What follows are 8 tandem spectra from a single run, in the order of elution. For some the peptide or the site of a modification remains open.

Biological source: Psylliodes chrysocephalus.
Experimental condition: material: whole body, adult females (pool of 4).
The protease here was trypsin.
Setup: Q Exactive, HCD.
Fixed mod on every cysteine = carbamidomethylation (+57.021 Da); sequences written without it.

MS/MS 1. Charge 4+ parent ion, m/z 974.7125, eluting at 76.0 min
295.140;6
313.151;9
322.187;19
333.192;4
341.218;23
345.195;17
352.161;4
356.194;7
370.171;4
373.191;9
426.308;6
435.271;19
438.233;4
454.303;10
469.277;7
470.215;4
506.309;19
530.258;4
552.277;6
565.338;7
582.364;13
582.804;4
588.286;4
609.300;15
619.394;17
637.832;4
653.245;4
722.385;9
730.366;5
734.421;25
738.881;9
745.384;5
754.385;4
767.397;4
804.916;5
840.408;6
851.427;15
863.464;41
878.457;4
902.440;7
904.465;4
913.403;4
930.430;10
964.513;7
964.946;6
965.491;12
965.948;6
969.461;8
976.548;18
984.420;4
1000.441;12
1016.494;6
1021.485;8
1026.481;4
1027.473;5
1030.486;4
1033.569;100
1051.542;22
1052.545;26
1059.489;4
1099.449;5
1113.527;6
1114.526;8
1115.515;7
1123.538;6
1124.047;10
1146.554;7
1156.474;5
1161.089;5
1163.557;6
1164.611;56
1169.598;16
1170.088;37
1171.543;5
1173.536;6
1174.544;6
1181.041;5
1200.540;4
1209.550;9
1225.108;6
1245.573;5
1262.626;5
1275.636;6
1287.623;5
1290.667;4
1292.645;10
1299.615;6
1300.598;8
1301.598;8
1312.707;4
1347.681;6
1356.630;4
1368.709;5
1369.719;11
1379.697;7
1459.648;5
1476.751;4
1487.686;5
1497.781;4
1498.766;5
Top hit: MGAISQTNVNFVGSHCGVSIGEDGPSQMGLEDLALFR at M+2
Confidence: 0.99
Elemental formula: C165H261N47O56S3; Calculated monoisotopic mass: 3892.8182 Da; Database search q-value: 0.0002; Observed mass: 3894.821 Da (M+2 peak)
Annotated peaks: 322.187 y2 | 435.271 y3 | 506.309 y4 | 619.394 y5 | 734.421 y6 | 863.464 y7 | 976.548 y8 | 1033.569 y9 | 1164.611 y10 | 582.804 y10++ | 1379.697 y12 | 1476.751 y13 | 738.881 y13++ | 767.397 y14++ | 1174.544 y33+++ | 373.191 b4 | 588.286 b6 | 902.440 b9 | 1016.494 b10 | 1163.557 b11 | 1262.626 b12 | 930.430 b18++ | 1030.486 b20++ | 1123.538 b22++ | 1181.041 b23++ | 1209.550 b24++ | 1301.598 b26++ | 1459.648 b29++ | 1275.636 y11-NH3 | 637.832 y11-H2O++ | 730.366 y13-NH3++ | 1487.686 y28-H2O++ | 964.946 b19-H2O++ | 1021.485 b20-H2O++ | 1114.526 b22-H2O++ | 1200.540 b24-H2O++ | 1356.630 b27-H2O++ | 345.195 a4 | 295.140 internal PSQ-H2O | 313.151 internal PSQ | 370.171 internal GPSQ | 1124.047 b22++ 13C

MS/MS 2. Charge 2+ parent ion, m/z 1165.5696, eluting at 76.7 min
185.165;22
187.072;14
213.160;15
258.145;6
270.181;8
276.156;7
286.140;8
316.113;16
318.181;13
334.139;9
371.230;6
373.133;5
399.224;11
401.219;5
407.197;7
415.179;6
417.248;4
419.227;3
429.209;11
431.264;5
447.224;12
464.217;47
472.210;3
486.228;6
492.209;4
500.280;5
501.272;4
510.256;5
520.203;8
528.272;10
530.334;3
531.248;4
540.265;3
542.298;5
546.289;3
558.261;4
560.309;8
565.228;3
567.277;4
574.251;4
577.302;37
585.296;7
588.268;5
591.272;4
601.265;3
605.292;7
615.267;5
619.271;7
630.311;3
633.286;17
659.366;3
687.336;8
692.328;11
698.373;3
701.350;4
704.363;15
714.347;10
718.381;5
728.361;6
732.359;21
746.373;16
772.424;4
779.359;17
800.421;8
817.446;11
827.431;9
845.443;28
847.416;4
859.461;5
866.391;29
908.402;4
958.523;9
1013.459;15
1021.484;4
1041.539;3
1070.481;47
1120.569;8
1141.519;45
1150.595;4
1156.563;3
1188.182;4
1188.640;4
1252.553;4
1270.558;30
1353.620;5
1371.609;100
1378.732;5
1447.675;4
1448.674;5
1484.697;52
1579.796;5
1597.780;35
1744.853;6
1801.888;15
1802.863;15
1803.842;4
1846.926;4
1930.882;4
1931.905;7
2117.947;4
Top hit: LVGEEGFLITEAGFSSDIGMEK at M+1
Confidence: 0.99
Elemental formula: C103H161N23O36S; Calculated monoisotopic mass: 2328.1195 Da; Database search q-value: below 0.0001; Observed mass: 2329.125 Da (M+1 peak)
Annotated peaks: 276.156 y2 | 407.197 y3 | 464.217 y4 | 577.302 y5 | 692.328 y6 | 779.359 y7 | 866.391 y8 | 1013.459 y9 | 1070.481 y10 | 1141.519 y11 | 1270.558 y12 | 1371.609 y13 | 1484.697 y14 | 1597.780 y15 | 1744.853 y16 | 1801.888 y17 | 213.160 b2 | 270.181 b3 | 399.224 b4 | 528.272 b5 | 585.296 b6 | 732.359 b7 | 845.443 b8 | 958.523 b9 | 258.145 y2-H2O | 1252.553 y12-H2O | 1021.484 y19-H2O++ | 510.256 b5-H2O | 567.277 b6-H2O | 714.347 b7-H2O | 827.431 b8-H2O | 185.165 a2 | 371.230 a4 | 704.363 a7 | 817.446 a8 | 1156.563 prec-NH3++ | 187.072 internal GE | 286.140 internal VGE | 316.113 internal GEE | 318.181 internal GFL | 334.139 internal EGF | 373.133 internal GEEG | 431.264 internal GFLI | 447.224 internal EGFL

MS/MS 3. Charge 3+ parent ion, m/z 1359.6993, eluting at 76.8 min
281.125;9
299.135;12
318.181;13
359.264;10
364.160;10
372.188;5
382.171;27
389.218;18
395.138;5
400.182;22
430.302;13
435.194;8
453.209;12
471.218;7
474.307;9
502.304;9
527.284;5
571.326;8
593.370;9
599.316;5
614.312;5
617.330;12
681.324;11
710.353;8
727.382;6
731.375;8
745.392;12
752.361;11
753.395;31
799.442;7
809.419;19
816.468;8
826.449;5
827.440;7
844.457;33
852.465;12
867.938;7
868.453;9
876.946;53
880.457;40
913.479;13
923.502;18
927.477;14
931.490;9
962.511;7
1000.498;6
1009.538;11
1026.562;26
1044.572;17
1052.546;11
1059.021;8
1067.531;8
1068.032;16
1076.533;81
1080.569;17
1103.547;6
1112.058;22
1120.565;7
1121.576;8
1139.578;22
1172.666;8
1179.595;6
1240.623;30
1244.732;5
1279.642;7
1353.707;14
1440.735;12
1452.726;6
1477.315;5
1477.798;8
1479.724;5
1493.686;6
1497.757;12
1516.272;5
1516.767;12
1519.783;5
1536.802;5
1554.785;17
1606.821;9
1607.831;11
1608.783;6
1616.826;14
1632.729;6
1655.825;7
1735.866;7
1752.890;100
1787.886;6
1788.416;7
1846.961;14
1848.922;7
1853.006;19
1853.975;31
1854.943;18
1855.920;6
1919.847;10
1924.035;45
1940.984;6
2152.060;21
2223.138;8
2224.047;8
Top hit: FGIALDQVSIKPSYSFVAPNSTPTGGSLTSEAVCYAVIK at M+2
Confidence: 0.98
Elemental formula: C184H288N44O58S; Calculated monoisotopic mass: 4074.0660 Da; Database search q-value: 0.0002; Observed mass: 4076.076 Da (M+2 peak)
Annotated peaks: 359.264 y3 | 430.302 y4 | 593.370 y5 | 753.395 y6 | 852.465 y7 | 923.502 y8 | 1052.546 y9 | 1139.578 y10 | 1240.623 y11 | 1353.707 y12 | 1440.735 y13 | 1497.757 y14 | 1554.785 y15 | 1655.825 y16 | 1752.890 y17 | 876.946 y17++ | 927.477 y18++ | 1940.984 y19 | 2152.060 y21 | 1076.533 y21++ | 1112.058 y22++ | 1516.272 y29++ | 318.181 b3 | 389.218 b4 | 502.304 b5 | 617.330 b6 | 745.392 b7 | 844.457 b8 | 931.490 b9 | 1044.572 b10 | 1172.666 b11 | 1853.006 b17 | 1924.035 b18 | 962.511 b18++ | 1121.576 y10-H2O | 1735.866 y17-NH3 | 867.938 y17-H2O++ | 1067.531 y21-H2O++ | 1068.032 y21-NH3++ | 1103.547 y22-NH3++ | 599.316 b6-H2O | 727.382 b7-H2O | 826.449 b8-H2O | 827.440 b8-NH3 | 913.479 b9-H2O | 1026.562 b10-H2O | 868.453 b16-H2O++ | 474.307 a5 | 816.468 a8 | 281.125 internal PNS-H2O | 299.135 internal PNS | 395.138 internal CYA | 400.182 internal PNST | 681.324 internal PSYSFV | 1516.767 y29++ 13C

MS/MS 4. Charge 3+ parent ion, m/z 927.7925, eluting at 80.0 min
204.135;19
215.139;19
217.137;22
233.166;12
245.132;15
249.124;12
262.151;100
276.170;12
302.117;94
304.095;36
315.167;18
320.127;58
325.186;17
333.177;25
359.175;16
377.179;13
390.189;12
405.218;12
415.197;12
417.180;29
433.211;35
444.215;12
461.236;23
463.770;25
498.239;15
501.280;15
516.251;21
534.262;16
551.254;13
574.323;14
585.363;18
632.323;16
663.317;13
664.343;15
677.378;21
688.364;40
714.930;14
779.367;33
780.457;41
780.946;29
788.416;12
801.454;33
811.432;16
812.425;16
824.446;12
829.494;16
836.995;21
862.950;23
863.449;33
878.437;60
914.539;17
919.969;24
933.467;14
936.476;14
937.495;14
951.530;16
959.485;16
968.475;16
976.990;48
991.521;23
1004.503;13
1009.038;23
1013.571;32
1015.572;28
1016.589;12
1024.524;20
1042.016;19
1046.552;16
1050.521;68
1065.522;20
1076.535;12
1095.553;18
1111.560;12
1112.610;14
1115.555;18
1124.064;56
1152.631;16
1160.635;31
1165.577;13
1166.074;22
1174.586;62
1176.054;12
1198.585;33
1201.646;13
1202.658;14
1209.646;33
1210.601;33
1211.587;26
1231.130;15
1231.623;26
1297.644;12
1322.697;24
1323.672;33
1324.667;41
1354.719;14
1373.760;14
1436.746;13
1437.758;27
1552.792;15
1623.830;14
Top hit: TSMLTFFNNTADDLGHTIINLQEGK at M+1
Confidence: 0.99
Elemental formula: C121H190N32O41S; Calculated monoisotopic mass: 2779.3487 Da; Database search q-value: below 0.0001; Observed mass: 2780.356 Da (M+1 peak)
Annotated peaks: 204.135 y2 | 333.177 y3 | 461.236 y4 | 574.323 y5 | 688.364 y6 | 801.454 y7 | 914.539 y8 | 1015.572 y9 | 1152.631 y10 | 1209.646 y11 | 1437.758 y13 | 1552.792 y14 | 1623.830 y15 | 812.425 y15++ | 862.950 y16++ | 919.969 y17++ | 976.990 y18++ | 1050.521 y19++ | 1124.064 y20++ | 1174.586 y21++ | 1231.130 y22++ | 320.127 b3 | 433.211 b4 | 534.262 b5 | 315.167 y3-H2O | 444.215 y4-NH3 | 968.475 y18-NH3++ | 1042.016 y19-NH3++ | 1115.555 y20-NH3++ | 1165.577 y21-H2O++ | 1166.074 y21-NH3++ | 302.117 b3-H2O | 415.197 b4-H2O | 516.251 b5-H2O | 663.317 b6-H2O | 405.218 a4 | 215.139 internal LT | 217.137 internal ML-CO | 245.132 internal ML | 249.124 internal TF | 863.449 y16++ 13C | 1231.623 y22++ 13C

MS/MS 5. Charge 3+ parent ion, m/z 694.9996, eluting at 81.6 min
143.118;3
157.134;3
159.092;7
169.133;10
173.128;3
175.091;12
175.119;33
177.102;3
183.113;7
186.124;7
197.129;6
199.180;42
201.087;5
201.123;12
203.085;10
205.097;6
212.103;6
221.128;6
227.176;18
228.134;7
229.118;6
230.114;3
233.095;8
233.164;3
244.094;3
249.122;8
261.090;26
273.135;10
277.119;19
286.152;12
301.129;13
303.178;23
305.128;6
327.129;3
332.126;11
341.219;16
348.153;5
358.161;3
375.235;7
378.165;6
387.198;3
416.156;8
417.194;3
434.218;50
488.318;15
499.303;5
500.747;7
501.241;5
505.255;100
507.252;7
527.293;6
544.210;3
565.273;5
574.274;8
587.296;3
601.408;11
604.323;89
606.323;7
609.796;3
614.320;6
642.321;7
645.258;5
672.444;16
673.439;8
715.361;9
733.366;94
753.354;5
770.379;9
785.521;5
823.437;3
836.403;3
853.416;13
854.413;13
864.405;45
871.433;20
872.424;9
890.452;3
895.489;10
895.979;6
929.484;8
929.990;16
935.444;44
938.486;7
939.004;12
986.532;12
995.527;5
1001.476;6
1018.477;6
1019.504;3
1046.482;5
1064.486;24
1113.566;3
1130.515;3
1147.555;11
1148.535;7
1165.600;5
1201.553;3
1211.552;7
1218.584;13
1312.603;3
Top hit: LINWDQTFEAMEVAMQR at M+1
Confidence: 0.99
Elemental formula: C91H140N24O28S2; Calculated monoisotopic mass: 2080.9710 Da; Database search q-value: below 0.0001; Observed mass: 2081.977 Da (M+1 peak)
Annotated peaks: 175.119 y1 | 303.178 y2 | 434.218 y3 | 505.255 y4 | 604.323 y5 | 733.366 y6 | 864.405 y7 | 935.444 y8 | 1064.486 y9 | 1211.552 y10 | 1312.603 y11 | 227.176 b2 | 341.219 b3 | 527.293 b4 | 642.321 b5 | 770.379 b6 | 871.433 b7 | 1218.584 b10 | 286.152 y2-NH3 | 417.194 y3-NH3 | 587.296 y5-NH3 | 715.361 y6-H2O | 1046.482 y9-H2O | 753.354 b6-NH3 | 853.416 b7-H2O | 1001.476 b8-NH3 | 1130.515 b9-NH3 | 1201.553 b10-NH3 | 199.180 a2 | 499.303 a4 | 175.091 internal AM-CO | 201.087 internal EA | 201.123 internal EV-CO | 203.085 internal AM | 212.103 internal QT-H2O | 221.128 internal TF-CO | 228.134 internal IN | 229.118 internal EV | 230.114 internal QT | 233.095 internal ME-CO | 244.094 internal DQ | 249.122 internal TF | 261.090 internal ME | 273.135 internal NW-CO | 277.119 internal FE | 301.129 internal NW | 332.126 internal EAM | 348.153 internal FEA | 378.165 internal TFE | 416.156 internal NWD | 159.092 imm W | 854.413 b7-H2O 13C

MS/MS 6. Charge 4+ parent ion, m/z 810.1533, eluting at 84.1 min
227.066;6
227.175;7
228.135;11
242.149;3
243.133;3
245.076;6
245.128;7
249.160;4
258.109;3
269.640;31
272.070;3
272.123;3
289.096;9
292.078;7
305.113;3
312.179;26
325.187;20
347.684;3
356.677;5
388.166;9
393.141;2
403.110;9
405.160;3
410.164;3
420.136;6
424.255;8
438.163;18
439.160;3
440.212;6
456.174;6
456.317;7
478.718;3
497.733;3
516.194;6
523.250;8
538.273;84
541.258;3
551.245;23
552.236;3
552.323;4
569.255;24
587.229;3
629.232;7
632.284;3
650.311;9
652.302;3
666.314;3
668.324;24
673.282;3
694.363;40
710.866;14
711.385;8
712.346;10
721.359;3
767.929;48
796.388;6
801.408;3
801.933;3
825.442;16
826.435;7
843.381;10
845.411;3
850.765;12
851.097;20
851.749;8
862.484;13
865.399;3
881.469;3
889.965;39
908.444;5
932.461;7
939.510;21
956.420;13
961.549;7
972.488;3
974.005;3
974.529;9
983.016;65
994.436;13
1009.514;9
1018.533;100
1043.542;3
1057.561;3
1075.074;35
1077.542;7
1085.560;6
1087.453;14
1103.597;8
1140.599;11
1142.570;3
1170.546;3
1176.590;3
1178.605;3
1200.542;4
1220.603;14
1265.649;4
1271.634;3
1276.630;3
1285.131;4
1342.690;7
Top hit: EDPNLVQCMIASVEDIRPFLVDGVPEHR at M+2
Confidence: 0.99
Elemental formula: C140H223N39O45S2; Calculated monoisotopic mass: 3234.5802 Da; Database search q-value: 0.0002; Observed mass: 3236.584 Da (M+2 peak)
Annotated peaks: 312.179 y2 | 538.273 y4 | 269.640 y4++ | 694.363 y6 | 347.684 y6++ | 1265.649 y11 | 711.385 y12++ | 767.929 y13++ | 825.442 y14++ | 889.965 y15++ | 939.510 y16++ | 983.016 y17++ | 1018.533 y18++ | 1075.074 y19++ | 1140.599 y20++ | 1220.603 y21++ | 245.076 b2 | 456.174 b4 | 569.255 b5 | 668.324 b6 | 796.388 b7 | 956.420 b8 | 1087.453 b9 | 1200.542 b10 | 1271.634 b22++ | 974.005 y17-H2O++ | 1009.514 y18-H2O++ | 227.066 b2-H2O | 438.163 b4-H2O | 551.245 b5-H2O | 552.236 b5-NH3 | 650.311 b6-H2O | 541.258 a5 | 228.135 internal NL | 245.128 internal PF | 272.123 internal VDG | 289.096 internal QC | 292.078 internal CM | 325.187 internal PNL | 388.166 internal VQC | 405.160 internal CMI | 420.136 internal QCM | 424.255 internal PNLV | 440.212 internal DPNL | 712.346 internal PNLVQC

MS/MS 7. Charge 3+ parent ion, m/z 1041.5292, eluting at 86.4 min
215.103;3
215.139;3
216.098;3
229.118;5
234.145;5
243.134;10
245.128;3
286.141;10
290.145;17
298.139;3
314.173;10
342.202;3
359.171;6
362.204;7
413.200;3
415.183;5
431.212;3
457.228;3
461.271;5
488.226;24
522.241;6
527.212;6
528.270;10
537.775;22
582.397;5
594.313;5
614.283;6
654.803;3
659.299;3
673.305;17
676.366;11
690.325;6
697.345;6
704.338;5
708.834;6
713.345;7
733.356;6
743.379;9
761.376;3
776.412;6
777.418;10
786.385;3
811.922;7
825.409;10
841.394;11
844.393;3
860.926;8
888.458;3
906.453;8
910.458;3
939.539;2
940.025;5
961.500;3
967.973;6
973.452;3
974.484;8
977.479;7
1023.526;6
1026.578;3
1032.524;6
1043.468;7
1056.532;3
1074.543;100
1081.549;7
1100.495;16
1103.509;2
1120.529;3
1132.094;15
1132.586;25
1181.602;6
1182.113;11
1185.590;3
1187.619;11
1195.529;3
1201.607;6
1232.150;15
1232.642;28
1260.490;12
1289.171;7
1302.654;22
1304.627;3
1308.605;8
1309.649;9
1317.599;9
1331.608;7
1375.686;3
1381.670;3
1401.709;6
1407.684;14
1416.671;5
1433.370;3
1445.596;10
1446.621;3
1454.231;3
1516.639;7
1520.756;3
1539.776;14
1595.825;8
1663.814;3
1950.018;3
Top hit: DVGN(deam)GTITVTTIGDLSSIDWIERPFEGVK at M+2
Confidence: 0.80
Observed mass: 3121.566 Da (M+2 peak)
Annotated peaks: 676.366 y6 | 961.500 y8 | 1375.686 y11 | 888.458 y15++ | 974.484 y17++ | 1081.549 y19++ | 1132.094 y20++ | 1181.602 y21++ | 1232.150 y22++ | 215.103 b2 | 527.212 b6-H2O | 841.394 b9-NH3 | 1043.468 b11-NH3 | 1132.586 y20++ 13C | 1182.113 y21++ 13C | 1232.642 y22++ 13C

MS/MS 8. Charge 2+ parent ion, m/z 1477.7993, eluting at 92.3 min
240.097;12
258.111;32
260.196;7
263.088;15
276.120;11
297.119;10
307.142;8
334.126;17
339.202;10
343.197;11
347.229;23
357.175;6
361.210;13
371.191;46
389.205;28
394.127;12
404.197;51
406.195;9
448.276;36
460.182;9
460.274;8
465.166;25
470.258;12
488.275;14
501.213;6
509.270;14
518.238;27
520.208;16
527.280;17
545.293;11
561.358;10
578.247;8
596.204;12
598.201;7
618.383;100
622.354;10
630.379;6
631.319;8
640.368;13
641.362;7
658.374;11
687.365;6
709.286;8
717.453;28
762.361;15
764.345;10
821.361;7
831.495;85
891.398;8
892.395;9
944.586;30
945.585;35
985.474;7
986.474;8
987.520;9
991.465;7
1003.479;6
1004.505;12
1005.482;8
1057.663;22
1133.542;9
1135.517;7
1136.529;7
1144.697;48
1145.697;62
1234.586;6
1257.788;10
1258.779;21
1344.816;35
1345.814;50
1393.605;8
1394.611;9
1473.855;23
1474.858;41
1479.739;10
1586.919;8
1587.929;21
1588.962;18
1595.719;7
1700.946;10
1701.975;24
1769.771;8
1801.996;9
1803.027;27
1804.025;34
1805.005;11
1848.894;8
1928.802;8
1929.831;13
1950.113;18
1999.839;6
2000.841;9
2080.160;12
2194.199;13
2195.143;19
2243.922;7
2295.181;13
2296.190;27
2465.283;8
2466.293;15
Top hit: STSIVGLTDEFTN(deam)LESLSLINVGLTSLK at M+2
Confidence: 0.90
Elemental formula: C130H218N30O47; Calculated monoisotopic mass: 2951.5591 Da; Observed mass: 2953.584 Da (M+2 peak)
Annotated peaks: 260.196 y2 | 347.229 y3 | 448.276 y4 | 561.358 y5 | 618.383 y6 | 717.453 y7 | 831.495 y8 | 944.586 y9 | 1057.663 y10 | 1144.697 y11 | 1257.788 y12 | 1344.816 y13 | 1473.855 y14 | 1586.919 y15 | 1701.975 y16 | 1803.027 y17 | 1950.113 y18 | 2295.181 y21 | 2465.283 y23 | 276.120 b3 | 389.205 b4 | 488.275 b5 | 545.293 b6 | 658.374 b7 | 1003.479 b10 | 1479.739 b14 | 258.111 b3-H2O | 371.191 b4-H2O | 470.258 b5-H2O | 527.280 b6-H2O | 640.368 b7-H2O | 985.474 b10-H2O | 361.210 a4 | 460.274 a5 | 630.379 a7 | 945.585 y9 13C | 986.474 b10-H2O 13C | 1145.697 y11 13C | 1345.814 y13 13C | 1474.858 y14 13C | 1587.929 y15 13C | 1804.025 y17 13C | 2296.190 y21 13C | 2466.293 y23 13C